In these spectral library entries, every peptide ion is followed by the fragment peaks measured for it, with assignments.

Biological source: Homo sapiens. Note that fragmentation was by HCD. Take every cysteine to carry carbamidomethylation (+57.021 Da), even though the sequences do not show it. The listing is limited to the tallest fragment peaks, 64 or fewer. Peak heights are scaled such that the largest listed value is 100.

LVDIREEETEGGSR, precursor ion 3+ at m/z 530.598
129.10 = 5%
136.08 = 11%
141.07 = 3%
158.09 = 3% (y1-NH3)
159.08 = 3% (int EG-CO)
172.07 = 1%
175.12 = 11% (y1)
185.09 = 1%
185.17 = 54% (a2)
187.07 = 6% (int EG)
193.10 = 1%
201.12 = 6%
213.16 = 12% (b2)
245.13 = 1% (y2-NH3)
253.17 = 2%
270.19 = 1% (int IR)
286.16 = 3%
319.17 = 2% (y3)
328.19 = 1% (b3)
338.18 = 8%
359.17 = 2% (y4-NH3)
376.19 = 31% (y4)
380.21 = 2%
385.22 = 1% (int DIR)
416.26 = 4%
431.24 = 1%
487.23 = 4% (y5-H2O)
489.27 = 1%
505.24 = 8% (y5)
518.27 = 4%
524.25 = 10%
528.28 = 2% (int IREE)
544.32 = 2%
566.75 = 1% (y10-NH3^2)
575.26 = 6% (y10^2)
591.32 = 1%
606.28 = 12% (y6)
622.80 = 11% (y11-H2O^2)
631.35 = 3%
631.80 = 100% (y11^2)
643.30 = 3%
644.32 = 1%
657.32 = 5%
662.36 = 2%
667.30 = 1%
680.31 = 9% (y12-H2O^2)
680.81 = 13% (y12-H2O^2+i)
687.31 = 1%
689.32 = 68% (y12^2)
707.38 = 2%
735.33 = 5% (y7)
738.85 = 12% (y13^2)
744.34 = 2%
758.38 = 2%
759.42 = 3%
772.35 = 5%
864.36 = 1% (y8)
872.44 = 1%
873.40 = 2%
887.40 = 3%
984.49 = 2% (b8)
993.42 = 3% (y9)
1002.43 = 4%
1089.50 = 1%
Chance of being right: 0.99

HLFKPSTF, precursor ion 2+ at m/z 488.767
110.07 = 100% (Imm-H)
115.09 = 2%
120.08 = 17% (Imm-F)
129.10 = 27%
133.09 = 2%
138.07 = 10%
157.10 = 2% (int PS-CO)
166.06 = 2%
166.09 = 19% (y1)
167.08 = 2% (int PS-H2O)
178.13 = 9%
185.09 = 9% (int PS)
185.17 = 2%
189.09 = 3% (int ST)
206.13 = 2%
219.08 = 3%
223.16 = 94% (a2)
247.08 = 2%
249.12 = 10% (y2-H2O)
251.15 = 91% (b2)
254.15 = 2%
261.16 = 3% (int LF)
267.13 = 25% (y2)
268.13 = 11% (int PST-H2O)
276.17 = 9% (int FK)
286.14 = 7% (int PST)
305.18 = 2%
312.19 = 11% (b5^2)
346.70 = 4% (b6-H2O^2)
354.17 = 3% (y3)
355.70 = 5% (b6^2)
380.21 = 20% (b3-H2O)
383.23 = 3%
388.22 = 21%
392.23 = 11%
397.22 = 13% (b7-H2O^2)
398.22 = 15% (b3)
406.23 = 8% (b7^2)
414.23 = 2% (int KPST)
415.24 = 14%
415.73 = 7%
433.21 = 9% (y4-H2O)
451.22 = 75% (y4)
465.76 = 2%
466.27 = 5%
470.76 = 13%
479.76 = 14% (p-H2O^2)
526.32 = 8% (b4)
543.29 = 2%
561.30 = 4% (y5-H2O)
579.31 = 17% (y5)
630.36 = 5%
634.32 = 2%
674.39 = 5%
690.36 = 2%
692.39 = 7% (b6-H2O)
708.37 = 5% (y6-H2O)
710.40 = 3% (b6)
726.38 = 47% (y6)
729.42 = 3%
793.44 = 2% (b7-H2O)
803.43 = 2%
811.45 = 2% (b7)
839.47 = 25% (y7)
Chance of being right: 0.99

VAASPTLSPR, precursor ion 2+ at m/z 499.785
110.07 = 7%
113.11 = 27%
114.11 = 28%
115.09 = 4% (int AA-CO)
117.11 = 31%
121.12 = 29%
129.10 = 8%
131.08 = 3% (int AS-CO)
133.06 = 3%
136.08 = 14%
139.09 = 3%
143.08 = 4% (int AA)
143.12 = 45% (a2)
145.11 = 5%
147.11 = 3%
157.10 = 8% (int SP-CO)
159.08 = 8% (int AS)
171.11 = 73% (b2)
175.12 = 16% (y1)
185.09 = 4% (int SP)
197.13 = 6%
199.11 = 5% (int PT)
200.09 = 4%
201.18 = 22%
205.19 = 7%
212.10 = 4% (int AAS-H2O)
219.19 = 16%
221.88 = 6%
223.20 = 5%
230.11 = 5% (int AAS)
242.15 = 20% (b3)
255.15 = 6% (y2-NH3)
272.17 = 9% (y2)
284.16 = 4%
305.21 = 4%
311.17 = 6% (b4-H2O)
329.18 = 6% (b4)
335.70 = 39% (y6^2)
359.20 = 11% (y3)
370.21 = 10% (y7-H2O^2)
379.21 = 5% (y7^2)
399.22 = 3% (int SPTL)
405.73 = 5% (y8-H2O^2)
413.23 = 3%
451.32 = 6%
461.30 = 4%
472.29 = 12% (y4)
476.32 = 6%
481.26 = 4%
482.24 = 5%
548.37 = 13%
573.34 = 20% (y5)
597.90 = 15%
640.92 = 5%
652.38 = 5% (y6-H2O)
653.37 = 3% (y6-NH3)
670.39 = 100% (y6)
679.96 = 3%
692.50 = 8%
757.42 = 37% (y7)
810.45 = 5% (y8-H2O)
828.46 = 68% (y8)
890.60 = 3%
899.49 = 25% (y9)
Chance of being right: 0.99